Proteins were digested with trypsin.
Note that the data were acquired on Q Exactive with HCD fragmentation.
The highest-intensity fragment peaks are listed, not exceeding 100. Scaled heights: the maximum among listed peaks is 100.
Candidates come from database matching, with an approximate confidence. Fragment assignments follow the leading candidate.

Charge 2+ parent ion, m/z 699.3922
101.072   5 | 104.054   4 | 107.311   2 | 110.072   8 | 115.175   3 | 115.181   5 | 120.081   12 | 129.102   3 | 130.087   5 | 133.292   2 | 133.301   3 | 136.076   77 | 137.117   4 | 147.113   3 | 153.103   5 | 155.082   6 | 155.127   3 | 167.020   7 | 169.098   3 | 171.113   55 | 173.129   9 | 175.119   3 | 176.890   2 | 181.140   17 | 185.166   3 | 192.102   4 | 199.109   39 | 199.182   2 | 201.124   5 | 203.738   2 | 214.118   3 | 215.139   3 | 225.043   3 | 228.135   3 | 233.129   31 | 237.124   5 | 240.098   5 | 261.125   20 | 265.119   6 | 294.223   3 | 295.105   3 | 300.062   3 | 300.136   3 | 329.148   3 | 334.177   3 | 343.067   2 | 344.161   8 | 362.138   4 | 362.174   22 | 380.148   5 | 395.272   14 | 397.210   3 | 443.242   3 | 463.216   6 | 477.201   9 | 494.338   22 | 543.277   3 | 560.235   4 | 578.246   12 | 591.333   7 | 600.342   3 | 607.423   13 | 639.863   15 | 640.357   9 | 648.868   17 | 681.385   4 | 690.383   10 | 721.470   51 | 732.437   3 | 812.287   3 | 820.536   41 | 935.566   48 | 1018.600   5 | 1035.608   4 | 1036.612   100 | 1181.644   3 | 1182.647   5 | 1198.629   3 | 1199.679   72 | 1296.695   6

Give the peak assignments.
181.140 y1
294.223 y2
395.272 y3
494.338 y4
607.423 y5
721.470 y6
820.536 y7
935.566 y8
1036.612 y9
1199.679 y10
600.342 y10++
648.868 y11++
199.109 b2
362.174 b3
463.216 b4
578.246 b5
1018.600 y9-H2O
1182.647 y10-NH3
591.333 y10-H2O++
639.863 y11-H2O++
640.357 y11-NH3++
344.161 b3-H2O
560.235 b5-H2O
171.113 a2
334.177 a3
690.383 precursor-H2O++
173.129 int(VT-CO)
201.124 int(VT)
214.118 int(VN)
215.139 int(TI)
228.135 int(NI)
233.129 int(PY-CO)
237.124 int(YT-CO)
261.125 int(PY)
265.119 int(YT)
329.148 int(DVN)
362.138 int(YTD-H2O)
380.148 int(YTD)
477.201 int(PYTD)
136.076 Imm-Y

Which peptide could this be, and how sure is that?
TPYTDVNIVTIR(+6.02)
Confidence in the match: high

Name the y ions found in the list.
y1, y2, y3, y4, y5, y6, y7, y8, y9, y10 and y11.

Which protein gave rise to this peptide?
Isocitrate dehydrogenase [NAD] subunit alpha, mitochondrial (IDH3A, P50213), residues 135 to 146.